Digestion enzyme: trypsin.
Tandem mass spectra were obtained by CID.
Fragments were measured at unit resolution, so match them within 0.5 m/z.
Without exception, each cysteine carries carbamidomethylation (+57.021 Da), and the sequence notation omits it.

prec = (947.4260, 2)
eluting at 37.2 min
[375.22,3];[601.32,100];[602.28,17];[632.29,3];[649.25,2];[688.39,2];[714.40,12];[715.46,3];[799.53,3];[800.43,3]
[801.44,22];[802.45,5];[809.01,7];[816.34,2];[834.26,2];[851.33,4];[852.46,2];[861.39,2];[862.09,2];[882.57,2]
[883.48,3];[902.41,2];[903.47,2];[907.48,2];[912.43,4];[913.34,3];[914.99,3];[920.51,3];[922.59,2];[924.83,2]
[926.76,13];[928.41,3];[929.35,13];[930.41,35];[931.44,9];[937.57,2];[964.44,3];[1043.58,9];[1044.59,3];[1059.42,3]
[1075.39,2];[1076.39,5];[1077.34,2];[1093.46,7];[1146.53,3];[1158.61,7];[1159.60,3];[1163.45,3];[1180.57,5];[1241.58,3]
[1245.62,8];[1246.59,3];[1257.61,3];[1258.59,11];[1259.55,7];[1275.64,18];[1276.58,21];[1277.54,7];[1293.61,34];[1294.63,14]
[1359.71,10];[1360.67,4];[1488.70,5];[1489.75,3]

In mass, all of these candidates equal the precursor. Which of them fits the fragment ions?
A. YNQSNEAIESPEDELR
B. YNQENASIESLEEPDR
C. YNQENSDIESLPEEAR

Candidate C: YNQENSDIESLPEEAR. Looking at matched b and y ions, we get 4 for A, 6 for B and 17 for C.

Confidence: 99%
Labelled peaks: 375.22 (y3); 601.32 (y5); 714.40 (y6); 801.44 (y7); 930.41 (y8); 1043.58 (y9); 1158.61 (y10); 1245.62 (y11); 1359.71 (y12); 1488.70 (y13); 809.01 (y14++); 649.25 (b5); 851.33 (b7); 964.44 (b8); 1093.46 (b9); 1180.57 (b10); 1293.61 (b11); 912.43 (y8-H2O); 632.29 (b5-NH3); 834.26 (b7-NH3); 1075.39 (b9-H2O); 1076.39 (b9-NH3); 1163.45 (b10-NH3); 1275.64 (b11-H2O); 1276.58 (b11-NH3); 602.28 (y5 isotope); 715.46 (y6 isotope); 802.45 (y7 isotope); 852.46 (b7 isotope); 913.34 (y8-H2O isotope); 931.44 (y8 isotope); 1044.59 (y9 isotope); 1077.34 (b9-NH3 isotope); 1159.60 (y10 isotope); 1246.59 (y11 isotope); 1277.54 (b11-NH3 isotope); 1294.63 (b11 isotope); 1360.67 (y12 isotope); 1489.75 (y13 isotope)